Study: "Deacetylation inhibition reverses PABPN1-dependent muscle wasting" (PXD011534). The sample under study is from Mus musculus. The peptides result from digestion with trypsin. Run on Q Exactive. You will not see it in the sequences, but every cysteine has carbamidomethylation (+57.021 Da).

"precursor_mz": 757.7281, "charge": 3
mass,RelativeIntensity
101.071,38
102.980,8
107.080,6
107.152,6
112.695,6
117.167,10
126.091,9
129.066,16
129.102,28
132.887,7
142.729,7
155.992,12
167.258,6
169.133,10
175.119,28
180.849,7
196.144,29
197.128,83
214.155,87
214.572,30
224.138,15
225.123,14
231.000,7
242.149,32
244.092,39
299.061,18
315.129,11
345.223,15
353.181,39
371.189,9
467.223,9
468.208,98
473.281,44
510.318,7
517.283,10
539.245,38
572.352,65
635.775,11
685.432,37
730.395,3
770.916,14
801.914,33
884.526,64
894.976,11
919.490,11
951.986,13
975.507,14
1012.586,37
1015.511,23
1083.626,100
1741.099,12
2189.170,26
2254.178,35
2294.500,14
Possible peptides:
#1 QIQDAIDM(ox)EKAQQALVQK(ac)R [99%]
Mods: oxidation on M8 and acetylation on K18 | Elemental formula: C95H163N29O33S | Explained intensity: 64% | Bond coverage: 10 of 18 | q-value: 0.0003 | Organism: Mus musculus | Order not shown by the fragments: Q1-I2, Q3-I6, D7-K10, Q13-A14
Fragment assignments: a(1) 101.071; K(ac)-NH3 immonium 126.091; y(1) 175.119; a(2) 214.155; b(2)-H2O 224.138; b(2)-NH3 225.123; b(2) 242.149; internal QD 244.092; internal QDA 315.129; y(2) 345.223; b(3)-NH3 353.181; b(4)-H2O 467.223; b(4)-NH3 468.208; y(3) 473.281; b(5)-NH3 539.245; y(4) 572.352; y(5) 685.432; y(13)++ 801.914; y(7) 884.526; y(8) 1012.586; y(17)++ 1015.511; y(9) 1083.626